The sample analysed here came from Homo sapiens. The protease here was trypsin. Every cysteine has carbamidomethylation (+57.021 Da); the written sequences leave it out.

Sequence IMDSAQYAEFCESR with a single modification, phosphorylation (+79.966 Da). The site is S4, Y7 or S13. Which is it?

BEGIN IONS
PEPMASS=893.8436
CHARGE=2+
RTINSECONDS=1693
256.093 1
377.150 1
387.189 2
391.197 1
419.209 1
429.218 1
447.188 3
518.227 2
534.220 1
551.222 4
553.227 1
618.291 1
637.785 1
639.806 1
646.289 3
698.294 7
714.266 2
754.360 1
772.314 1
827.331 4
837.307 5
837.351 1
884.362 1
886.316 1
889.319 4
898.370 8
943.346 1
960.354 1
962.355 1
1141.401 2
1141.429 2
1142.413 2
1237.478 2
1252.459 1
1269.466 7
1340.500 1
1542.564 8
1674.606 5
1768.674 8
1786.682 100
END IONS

The assignment to Y7 agrees with b4 at 447.188, b6 at 646.289 and y9 at 1269.466, while the assignment to S4 does not. Localization to Y7 is in line with y5 at 698.294, y6 at 827.331 and y7 at 898.370; localization to S13 is not. With the modification at Y7, the peptide reads IMDSAQY[Phospho]AEFCESR.

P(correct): 99%
What each peak is: y3 = 391.197, b4 = 447.188, b5 = 518.227, y4 = 551.222, a6 = 618.291, b6 = 646.289, y5 = 698.294, y11(2+) = 714.266, y6 = 827.331, y13(2+) = 837.307, b7 = 889.319, y7 = 898.370, b8 = 960.354, y8 = 1141.401, y8 iso1 = 1142.413, y9-NH3 = 1252.459, y9 = 1269.466, y10 = 1340.500, y12 = 1542.564, precursor = 1786.682